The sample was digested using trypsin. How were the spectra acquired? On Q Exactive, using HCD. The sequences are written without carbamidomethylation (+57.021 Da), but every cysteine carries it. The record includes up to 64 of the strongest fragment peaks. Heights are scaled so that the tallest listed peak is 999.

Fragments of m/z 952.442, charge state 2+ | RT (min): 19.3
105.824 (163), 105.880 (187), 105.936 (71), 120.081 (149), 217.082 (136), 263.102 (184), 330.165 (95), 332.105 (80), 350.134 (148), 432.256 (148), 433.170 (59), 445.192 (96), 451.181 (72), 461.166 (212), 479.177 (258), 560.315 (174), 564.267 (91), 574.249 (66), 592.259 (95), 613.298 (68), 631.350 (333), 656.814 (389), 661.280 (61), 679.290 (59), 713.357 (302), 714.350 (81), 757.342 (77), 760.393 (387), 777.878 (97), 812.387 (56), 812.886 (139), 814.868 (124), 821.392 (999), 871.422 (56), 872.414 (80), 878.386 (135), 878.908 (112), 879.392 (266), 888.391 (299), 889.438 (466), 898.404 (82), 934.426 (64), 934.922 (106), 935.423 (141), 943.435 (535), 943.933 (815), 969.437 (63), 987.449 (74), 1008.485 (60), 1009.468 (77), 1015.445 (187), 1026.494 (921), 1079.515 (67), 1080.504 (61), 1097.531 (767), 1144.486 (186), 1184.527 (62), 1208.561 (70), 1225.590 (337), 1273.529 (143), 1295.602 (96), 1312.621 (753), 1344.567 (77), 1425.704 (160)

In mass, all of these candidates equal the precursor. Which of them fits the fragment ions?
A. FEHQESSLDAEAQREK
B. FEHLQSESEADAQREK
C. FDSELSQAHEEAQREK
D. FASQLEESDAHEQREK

Answer: C
b and y ions matched: 10 for A, 8 for B, 28 for C and 7 for D.

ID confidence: 99%
Peak assignments: y14 2+ = 821.392 | y8 = 1026.494 | parent-NH3 2+ = 943.933 | y9 = 1097.531 | y11 = 1312.621 | parent-H2O 2+ = 943.435 | y7 = 889.438 | y11 2+ = 656.814 | y6 = 760.393 | y10 = 1225.590 | y5 = 631.350 | y12 2+ = 713.357 | b15 2+ = 879.392 | b4 = 479.177 | b4-H2O = 461.166 | b9 = 1015.445 | b10 = 1144.486 | b2 = 263.102 | y4 = 560.315 | y12 = 1425.704 | imm. F = 120.081 | y3 = 432.256 | b3 = 350.134 | b11 = 1273.529 | y14-NH3 2+ = 812.886 | int(SE) = 217.082 | b8 = 878.386 | b14 2+ = 814.868 | y15 2+ = 878.908 | y13 2+ = 777.878 | int(DSEL) = 445.192 | y11-NH3 = 1295.602 | int(SEL) = 330.165 | b5 = 592.259 | a5 = 564.267 | y7-NH3 = 872.414 | b12 = 1344.567 | y8-NH3 = 1009.468 | a9 = 987.449 | a4 = 451.181 | y10-NH3 = 1208.561 | y10 2+ = 613.298 | y9-H2O = 1079.515 | b5-H2O = 574.249 | b6-H2O = 661.280 | y9-NH3 = 1080.504 | y8-H2O = 1008.485 | b6 = 679.290 | y7-H2O = 871.422 | y14-H2O 2+ = 812.387